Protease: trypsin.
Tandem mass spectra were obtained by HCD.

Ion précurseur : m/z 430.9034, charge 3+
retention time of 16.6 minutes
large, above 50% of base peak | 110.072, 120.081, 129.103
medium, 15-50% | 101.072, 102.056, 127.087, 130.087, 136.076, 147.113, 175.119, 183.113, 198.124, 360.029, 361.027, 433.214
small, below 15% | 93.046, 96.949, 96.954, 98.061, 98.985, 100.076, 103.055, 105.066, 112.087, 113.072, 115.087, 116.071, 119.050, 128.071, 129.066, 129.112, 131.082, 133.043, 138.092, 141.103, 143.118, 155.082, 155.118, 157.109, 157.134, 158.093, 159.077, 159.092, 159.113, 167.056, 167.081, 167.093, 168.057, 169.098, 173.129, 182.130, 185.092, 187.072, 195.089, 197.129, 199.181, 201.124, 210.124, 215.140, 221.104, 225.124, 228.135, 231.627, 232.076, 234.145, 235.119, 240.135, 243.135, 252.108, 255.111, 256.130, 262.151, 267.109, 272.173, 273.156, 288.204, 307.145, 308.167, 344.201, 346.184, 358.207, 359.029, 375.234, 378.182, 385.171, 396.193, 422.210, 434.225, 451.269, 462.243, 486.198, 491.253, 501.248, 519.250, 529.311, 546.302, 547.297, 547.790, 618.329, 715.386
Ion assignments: 110.072 [H immonium] | 129.103 [y1-H2O] | 130.087 [y1-NH3] | 133.043 [C(cam) immonium] | 147.113 [y1] | 197.129 [b2] | 307.145 [y2] | 378.182 [y3] | 547.790 [y10²⁺] | 618.329 [b6] | 715.386 [b7]
Call: VPAVH[+57.0215]GPVVAC[+57.0215]K (35%); or [+57.0215]-VPAVHGPVVAC[+57.0215]K (5%)
The peaks do not settle the modification site.